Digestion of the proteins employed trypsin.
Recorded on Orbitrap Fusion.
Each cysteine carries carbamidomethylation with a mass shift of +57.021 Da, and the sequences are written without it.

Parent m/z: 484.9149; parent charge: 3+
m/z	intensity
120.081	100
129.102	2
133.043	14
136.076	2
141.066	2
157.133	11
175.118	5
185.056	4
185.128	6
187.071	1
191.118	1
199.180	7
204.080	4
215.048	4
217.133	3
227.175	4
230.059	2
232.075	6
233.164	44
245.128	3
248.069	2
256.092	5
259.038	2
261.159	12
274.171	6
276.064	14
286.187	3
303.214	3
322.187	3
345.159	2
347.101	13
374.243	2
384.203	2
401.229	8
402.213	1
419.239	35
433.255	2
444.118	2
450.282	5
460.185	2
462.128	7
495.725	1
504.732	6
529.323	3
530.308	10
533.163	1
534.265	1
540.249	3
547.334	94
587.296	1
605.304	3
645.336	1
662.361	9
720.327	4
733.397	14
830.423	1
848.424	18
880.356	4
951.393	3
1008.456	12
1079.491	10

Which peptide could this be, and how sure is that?
1) FLLACDADPFRK (confidence 0.99)

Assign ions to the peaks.
120.08 -> imm(F), 547.33 -> y4, 233.16 -> a2, 848.42 -> y7, 133.04 -> imm(C(cam)), 733.40 -> y6, 276.06 -> internal CD, 347.10 -> internal ACD, 261.16 -> b2, 1008.46 -> y8, 157.13 -> internal LA-CO, 1079.49 -> y9, 530.31 -> y4-NH3, 662.36 -> y5, 401.23 -> internal PFR, 462.13 -> internal CDAD, 199.18 -> internal LL-CO, 274.17 -> y4^2+, 232.08 -> internal AC, 185.13 -> internal LA, 504.73 -> y8^2+, 450.28 -> y3, 204.08 -> internal AC-CO, 227.18 -> internal LL, 245.13 -> internal PF, 605.30 -> b5, 529.32 -> y4-H2O, 217.13 -> y3-NH3^2+, 540.25 -> y9^2+, 286.19 -> y2-NH3, 303.21 -> y2, 433.26 -> y3-NH3, 345.16 -> internal LAC, 129.10 -> y1-H2O, 374.24 -> b3, 248.07 -> internal CD-CO, 460.19 -> internal LACD, 495.73 -> y8-H2O^2+, 587.30 -> b5-H2O, 645.34 -> y5-NH3, 187.07 -> internal DA

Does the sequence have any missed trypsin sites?
After R11; 1 in total.

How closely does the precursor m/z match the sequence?
theoretical_mz=484.9150; error=-0.2 ppm.